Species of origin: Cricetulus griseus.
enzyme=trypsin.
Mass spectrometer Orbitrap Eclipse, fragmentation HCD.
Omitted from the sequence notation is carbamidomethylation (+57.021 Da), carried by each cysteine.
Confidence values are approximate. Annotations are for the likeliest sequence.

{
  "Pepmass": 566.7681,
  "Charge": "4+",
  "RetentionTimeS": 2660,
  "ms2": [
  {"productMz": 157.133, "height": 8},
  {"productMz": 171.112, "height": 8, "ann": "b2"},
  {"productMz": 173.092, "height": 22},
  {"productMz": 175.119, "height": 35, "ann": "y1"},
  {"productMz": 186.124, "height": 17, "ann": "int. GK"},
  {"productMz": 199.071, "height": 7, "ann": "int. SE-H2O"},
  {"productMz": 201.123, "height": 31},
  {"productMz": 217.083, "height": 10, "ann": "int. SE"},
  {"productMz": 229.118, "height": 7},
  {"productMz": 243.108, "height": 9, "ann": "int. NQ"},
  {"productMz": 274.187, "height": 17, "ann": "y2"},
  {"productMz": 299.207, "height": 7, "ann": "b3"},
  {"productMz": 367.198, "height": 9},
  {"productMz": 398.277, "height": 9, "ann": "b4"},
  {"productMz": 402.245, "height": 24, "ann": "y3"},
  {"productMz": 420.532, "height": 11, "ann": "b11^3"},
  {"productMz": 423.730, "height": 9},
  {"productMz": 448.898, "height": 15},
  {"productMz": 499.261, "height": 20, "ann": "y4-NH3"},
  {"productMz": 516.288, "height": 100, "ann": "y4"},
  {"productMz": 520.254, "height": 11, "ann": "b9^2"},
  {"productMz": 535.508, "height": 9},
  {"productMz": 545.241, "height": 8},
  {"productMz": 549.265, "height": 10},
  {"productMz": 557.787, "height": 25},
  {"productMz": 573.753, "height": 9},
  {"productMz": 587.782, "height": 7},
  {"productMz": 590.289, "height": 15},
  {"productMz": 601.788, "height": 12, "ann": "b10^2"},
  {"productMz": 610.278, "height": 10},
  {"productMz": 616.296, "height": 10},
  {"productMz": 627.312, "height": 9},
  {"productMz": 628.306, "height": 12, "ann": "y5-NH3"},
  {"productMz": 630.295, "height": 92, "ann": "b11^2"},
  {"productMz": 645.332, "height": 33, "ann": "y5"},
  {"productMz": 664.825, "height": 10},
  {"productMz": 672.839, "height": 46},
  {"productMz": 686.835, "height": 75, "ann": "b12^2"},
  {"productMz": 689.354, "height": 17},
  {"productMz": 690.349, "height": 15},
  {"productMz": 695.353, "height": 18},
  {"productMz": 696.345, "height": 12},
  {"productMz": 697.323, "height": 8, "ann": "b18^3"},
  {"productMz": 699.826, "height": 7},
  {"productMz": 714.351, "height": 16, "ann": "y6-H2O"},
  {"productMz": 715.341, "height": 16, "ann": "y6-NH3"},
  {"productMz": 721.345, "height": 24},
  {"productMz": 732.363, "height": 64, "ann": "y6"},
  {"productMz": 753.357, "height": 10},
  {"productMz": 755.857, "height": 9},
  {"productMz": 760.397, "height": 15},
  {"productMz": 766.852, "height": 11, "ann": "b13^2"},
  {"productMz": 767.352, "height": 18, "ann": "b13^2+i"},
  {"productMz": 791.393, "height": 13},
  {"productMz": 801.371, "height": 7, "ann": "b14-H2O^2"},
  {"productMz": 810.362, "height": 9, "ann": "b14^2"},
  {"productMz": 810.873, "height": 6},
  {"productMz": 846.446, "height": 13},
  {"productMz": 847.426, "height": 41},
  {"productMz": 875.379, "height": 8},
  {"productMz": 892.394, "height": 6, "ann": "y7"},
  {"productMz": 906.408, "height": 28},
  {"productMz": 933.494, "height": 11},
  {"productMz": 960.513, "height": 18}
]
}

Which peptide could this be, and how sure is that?
IGKVDCTQHYGLCSENQVR
Est. probability: 99%
Other contenders: n/a
Probably mixed in: TALSAVDATQR [z=2] - b2 173.092, y5 590.289, y6 689.354, y7 760.397, y8 847.426, y9 960.513